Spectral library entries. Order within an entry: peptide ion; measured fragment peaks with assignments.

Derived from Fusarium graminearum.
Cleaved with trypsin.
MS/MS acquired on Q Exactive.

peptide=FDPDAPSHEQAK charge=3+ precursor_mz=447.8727
(103.055, 3)
(110.072, 8) (immonium H)
(120.081, 100) (immonium F)
(129.103, 13) (y1-H2O)
(130.087, 7) (y1-NH3)
(136.076, 10)
(141.103, 3)
(146.097, 3)
(147.113, 8) (y1)
(149.024, 3)
(149.045, 8)
(150.046, 2)
(151.042, 3)
(159.077, 6)
(167.056, 3)
(185.093, 15) (internal-PS)
(185.166, 2)
(187.145, 4)
(190.087, 2)
(191.118, 8)
(201.124, 2) (y2-NH3)
(207.113, 5)
(211.010, 12)
(213.005, 5)
(213.088, 38) (internal-DP)
(217.098, 28)
(218.150, 4) (y2)
(225.043, 2)
(235.108, 26) (a2)
(254.151, 3)
(263.103, 10) (b2)
(284.125, 13) (internal-PDA)
(306.660, 4) (y5++)
(326.986, 3)
(328.114, 6) (internal-DPD)
(329.184, 3) (y3-NH3)
(341.020, 4)
(342.018, 3)
(343.017, 15)
(346.207, 4) (y3)
(359.029, 8)
(360.510, 9) (y10+++)
(361.027, 35)
(398.702, 18) (y7++)
(431.088, 2)
(434.220, 9) (y8++)
(451.194, 4) (internal-PSHE)
(457.242, 3) (y4-H2O)
(475.252, 7) (y4)
(491.735, 6) (y9++)
(522.236, 2)
(531.254, 2) (y10-H2O++)
(540.260, 7) (y10++)
(579.254, 5) (internal-PSHEQ)
(580.273, 3)
(612.313, 8) (y5)
(650.293, 7) (internal-PSHEQA)
(661.354, 4)
(699.344, 9) (y6)
(732.392, 2)
(778.391, 3) (y7-H2O)
(796.397, 28) (y7)
(867.433, 10) (y8)
(982.459, 8) (y9)
Chance of being right: 99%

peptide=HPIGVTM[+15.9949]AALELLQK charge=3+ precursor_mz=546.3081
(120.081, 17)
(129.103, 27) (y1-H2O)
(130.086, 12) (y1-NH3)
(133.086, 7)
(136.076, 10)
(147.113, 26) (y1)
(157.134, 8) (internal-AL-CO)
(159.092, 8)
(167.082, 8)
(183.150, 10)
(185.129, 9) (internal-AL)
(215.140, 13) (internal-LE-CO)
(227.176, 7) (internal-LL)
(235.120, 34) (b2)
(239.151, 9)
(240.135, 12)
(242.150, 10) (internal-LQ)
(243.134, 36) (internal-LE)
(257.162, 21) (y2-H2O)
(258.145, 33) (y2-NH3)
(268.167, 7) (internal-PIG)
(275.172, 24) (y2)
(294.169, 35) (b6-H2O++)
(314.172, 9) (internal-ALE)
(321.690, 9)
(330.194, 20) (b3-H2O)
(335.688, 8)
(354.678, 7)
(356.219, 26) (internal-LEL)
(367.687, 100) (b7-H2O++)
(373.130, 32)
(376.692, 27) (b7++)
(385.209, 9) (internal-AALE)
(388.256, 34) (y3)
(392.727, 7)
(405.227, 19) (b4)
(412.212, 15) (b8++)
(427.257, 13) (internal-ALEL)
(447.728, 9) (b9++)
(458.285, 8)
(470.302, 6)
(476.295, 9)
(498.292, 10)
(501.339, 34) (y4)
(504.295, 27) (b5)
(536.796, 8)
(561.316, 17)
(569.322, 28)
(587.331, 98) (b6-H2O)
(605.341, 22) (b6)
(612.375, 10) (y5-H2O)
(613.364, 9) (y5-NH3)
(630.384, 49) (y5)
(660.353, 11)
(734.368, 12) (b7-H2O)
(743.470, 72) (y6)
(752.378, 37) (b7)
(759.418, 7) (b8-CH4SO)
(805.408, 7) (b8-H2O)
(814.507, 29) (y7)
(823.414, 30) (b8)
(866.456, 6) (a9)
(885.543, 34) (y8)
(894.455, 19) (b9)
Chance of being right: 99%

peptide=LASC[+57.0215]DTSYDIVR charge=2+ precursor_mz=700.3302
(101.072, 8)
(105.067, 37)
(110.072, 20)
(120.081, 9)
(129.103, 23)
(130.087, 10)
(131.082, 8) (internal-AS-CO)
(133.043, 15) (immonium C(cam))
(136.076, 18) (immonium Y)
(147.113, 20)
(157.097, 11)
(157.134, 55) (a2)
(159.077, 7) (internal-AS)
(171.150, 84)
(175.120, 33) (y1)
(178.054, 32)
(185.092, 8)
(185.129, 60) (b2)
(187.108, 11)
(199.108, 7)
(199.145, 56)
(210.026, 22)
(213.034, 10)
(218.151, 32)
(220.077, 11) (internal-SC[+57.0215]-CO)
(248.071, 22) (internal-SC[+57.0215])
(255.145, 12)
(272.089, 11)
(272.163, 8) (b3)
(274.189, 21) (y2)
(276.066, 11) (internal-C[+57.0215]D)
(286.177, 11)
(333.177, 10)
(339.083, 13)
(363.097, 13) (internal-SC[+57.0215]D)
(387.273, 29) (y3)
(465.163, 17)
(502.301, 16) (y4)
(511.300, 9)
(512.302, 12)
(555.750, 10) (y9-H2O++)
(556.728, 27)
(557.226, 45)
(564.751, 9) (y9++)
(580.193, 9)
(600.745, 8)
(620.288, 35)
(665.368, 29) (y5)
(752.399, 53) (y6)
(804.350, 15)
(853.443, 66) (y7)
(895.300, 10)
(950.462, 9) (y8-H2O)
(968.472, 100) (y8)
(1015.378, 9)
(1112.442, 20)
(1113.445, 25)
(1128.497, 35) (y9)
(1197.522, 7) (y10-H2O)
(1199.471, 23)
(1201.471, 11)
(1215.536, 72) (y10)
(1217.523, 7)
(1286.569, 20) (y11)
Chance of being right: 99%

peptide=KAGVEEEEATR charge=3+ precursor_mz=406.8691
(86.097, 67)
(101.072, 7)
(102.056, 100) (immonium E)
(110.072, 32)
(115.087, 8)
(120.081, 16)
(126.056, 12)
(129.066, 7)
(129.103, 57)
(130.051, 20)
(130.087, 14)
(133.061, 7)
(136.076, 27)
(141.066, 6)
(141.103, 13)
(143.118, 8)
(144.066, 8)
(147.113, 23)
(155.082, 8)
(157.098, 8)
(158.093, 8) (y1-NH3)
(169.098, 13)
(175.120, 43) (y1)
(183.114, 9) (b2-NH3)
(195.076, 10)
(195.114, 6)
(201.124, 6)
(213.088, 9)
(223.071, 6)
(240.134, 7) (b3-NH3)
(241.083, 24)
(244.167, 23)
(246.156, 15)
(259.093, 8)
(259.141, 9) (y2-NH3)
(262.140, 20)
(276.168, 29) (y2)
(312.168, 8)
(328.237, 9) (a4)
(330.179, 16) (y3-NH3)
(347.205, 53) (y3)
(356.230, 26) (b4)
(357.178, 8) (internal-AGVE)
(368.195, 8)
(370.212, 9)
(380.192, 6)
(389.203, 6)
(398.202, 6)
(413.215, 12)
(425.207, 6)
(457.283, 9)
(458.236, 29) (y4-H2O)
(467.263, 6) (b5-H2O)
(476.249, 48) (y4)
(485.273, 17) (b5)
(526.252, 8)
(572.319, 15)
(587.275, 13) (y5-H2O)
(605.290, 20) (y5)
(614.316, 14) (b6)
(626.331, 7)
(642.361, 8)
(680.308, 6)
(743.358, 7) (b7)
Chance of being right: 99%

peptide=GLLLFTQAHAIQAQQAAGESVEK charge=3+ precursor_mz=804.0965
(171.113, 37) (b2)
(199.181, 14) (internal-LL-CO)
(200.103, 14) (internal-QA)
(209.104, 11) (internal-AH)
(227.176, 14) (internal-LL)
(239.176, 24)
(258.146, 17) (y2-H2O)
(276.156, 20) (y2)
(284.198, 100) (b3)
(311.136, 14)
(318.181, 9)
(328.162, 9) (internal-QAQ)
(369.287, 8) (a4)
(375.224, 10) (y3)
(386.245, 7)
(397.283, 13) (b4)
(431.265, 10)
(438.210, 10) (internal-TQAH)
(450.725, 8) (y9-H2O++)
(462.257, 36) (y4)
(509.252, 13)
(510.238, 7)
(557.285, 9)
(585.280, 11)
(591.303, 8) (y5)
(622.334, 9)
(648.322, 58) (y6)
(656.316, 22)
(698.358, 8)
(719.359, 60) (y7)
(750.396, 10)
(769.401, 30)
(783.901, 9) (y15++)
(784.401, 11) (y15++ isotope)
(790.396, 68) (y8)
(821.432, 7)
(882.492, 17)
(883.459, 7)
(897.457, 16)
(900.434, 8)
(901.432, 25) (y9-NH3)
(918.457, 31) (y9)
(925.461, 7) (y18-NH3++)
(933.970, 21) (y18++)
(968.492, 7)
(998.994, 12) (y19-NH3++)
(1007.507, 37) (y19++)
(1010.537, 8)
(1029.488, 15) (y10-NH3)
(1046.514, 16) (y10)
(1052.596, 21) (b10)
(1055.549, 9)
(1064.052, 19) (y20++)
(1096.560, 10)
(1117.552, 28) (y11)
(1165.677, 24) (b11)
(1228.589, 17) (y12-NH3)
(1245.607, 23) (y12)
(1293.732, 11) (b12)
(1358.689, 19) (y13)
(1364.766, 11) (b13)
(1429.732, 19) (y14)
(1566.780, 10) (y15)
(1567.803, 8)
Chance of being right: 99%

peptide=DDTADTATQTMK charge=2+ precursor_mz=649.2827
(101.072, 8) (immonium Q)
(127.087, 4)
(129.103, 12) (y1-H2O)
(130.087, 11) (y1-NH3)
(145.098, 36) (internal-TA-CO)
(147.113, 26) (y1)
(155.082, 7) (internal-TA-H2O)
(173.092, 26) (internal-TA)
(185.056, 34)
(185.092, 17)
(187.072, 5) (internal-AD)
(189.088, 6) (internal-DT-CO)
(199.072, 9) (internal-DT-H2O)
(203.067, 39) (a2)
(212.103, 5) (internal-TQ-H2O)
(217.083, 18) (internal-DT)
(230.114, 12) (internal-TQ)
(231.062, 78) (b2)
(242.114, 6)
(252.099, 5)
(268.094, 9)
(270.109, 21) (internal-DTA-H2O)
(278.154, 15) (y2)
(286.104, 18)
(288.083, 7)
(288.120, 22) (internal-DTA)
(296.088, 10)
(298.104, 5)
(304.115, 12) (a3)
(313.115, 8)
(313.152, 8)
(314.099, 85) (b3-H2O)
(331.159, 8)
(332.110, 48) (b3)
(339.132, 7)
(357.141, 15)
(367.125, 5)
(371.157, 8)
(379.202, 37) (y3)
(384.188, 5)
(385.136, 28) (b4-H2O)
(389.167, 8) (internal-TADT)
(402.199, 6) (internal-TATQ)
(403.146, 6) (b4)
(419.240, 5)
(442.195, 4)
(489.250, 7) (y4-H2O)
(490.236, 10) (y4-NH3)
(500.160, 7) (b5-H2O)
(507.260, 14) (y4)
(525.248, 6) (y10-H2O++)
(600.265, 8)
(608.310, 49) (y5)
(618.277, 5)
(661.333, 5) (y6-H2O)
(679.346, 40) (y6)
(762.383, 7) (y7-H2O)
(780.394, 60) (y7)
(877.409, 24) (y8-H2O)
(895.421, 100) (y8)
(948.445, 13) (y9-H2O)
(966.459, 49) (y9)
(1006.536, 4)
(1067.507, 12) (y10)
Chance of being right: 99%